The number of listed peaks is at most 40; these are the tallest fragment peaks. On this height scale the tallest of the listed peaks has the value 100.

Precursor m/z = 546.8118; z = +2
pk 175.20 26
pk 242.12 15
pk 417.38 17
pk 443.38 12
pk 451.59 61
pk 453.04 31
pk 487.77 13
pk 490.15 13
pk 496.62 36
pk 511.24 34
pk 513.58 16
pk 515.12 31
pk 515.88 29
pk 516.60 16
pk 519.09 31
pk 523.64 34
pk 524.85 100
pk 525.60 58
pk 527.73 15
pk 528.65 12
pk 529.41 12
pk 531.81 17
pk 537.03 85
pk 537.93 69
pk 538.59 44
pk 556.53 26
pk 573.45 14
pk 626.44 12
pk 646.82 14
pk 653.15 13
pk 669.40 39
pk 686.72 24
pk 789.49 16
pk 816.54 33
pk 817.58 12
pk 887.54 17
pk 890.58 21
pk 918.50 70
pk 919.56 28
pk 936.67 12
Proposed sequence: TSAFILRER
Estimated confidence: high
Modifications: none
Chemical formula: C48H81N15O14
Explained intensity: 28%
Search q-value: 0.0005
From protein: Beta-glucuronidase (Gusb, P12265)
Precursor neutral mass: 1091.609 Da
Fragment matches:
| m/z | ion |
|---|---|
| 918.50 | b8+ |
| 496.62 | y8++ |
| 453.04 | y7++ |
| 919.56 | b8+ isotope |
| 175.20 | y1+ |
| 686.72 | y5+ |
| 890.58 | a8+ |
| 417.38 | y6++ |
| 887.54 | y7-NH3+ |
| 789.49 | b7+ |
| 242.12 | b3-H2O+ |
| 573.45 | y4+ |
| 443.38 | y3-NH3+ |

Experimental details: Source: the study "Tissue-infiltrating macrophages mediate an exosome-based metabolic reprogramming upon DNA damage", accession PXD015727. In terms of species, the sample is from Mus musculus. Conditions of this sample: run type: fraction series; material: bone marrow-derived macrophage conditioned medium; medium: serum-free medium; time: 24 hours culture; extract: SDS-PAGE gel slices, in-gel trypsin digest. Proteins were digested with trypsin. The experiment used LTQ Orbitrap as its mass spectrometer. MS2 resolution: low (0.5 m/z tolerance).